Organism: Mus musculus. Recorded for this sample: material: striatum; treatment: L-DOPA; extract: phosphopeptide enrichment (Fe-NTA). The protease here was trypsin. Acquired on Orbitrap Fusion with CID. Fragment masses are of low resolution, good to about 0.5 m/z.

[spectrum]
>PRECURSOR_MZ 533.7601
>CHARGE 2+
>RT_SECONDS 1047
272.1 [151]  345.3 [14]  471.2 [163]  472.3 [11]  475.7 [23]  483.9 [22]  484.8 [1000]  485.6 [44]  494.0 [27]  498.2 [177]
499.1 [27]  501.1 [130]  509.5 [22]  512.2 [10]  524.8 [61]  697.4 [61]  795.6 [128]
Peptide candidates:
1) [TMT6plex]-PS[Phospho]TAEPR (confidence 60%)
Peak labels:
precursor-H3PO4²⁺	484.8
y(2)	272.1
b(5)	795.6
b(5)-H3PO4	697.4
precursor-H2O²⁺	524.8
b(2)	494.0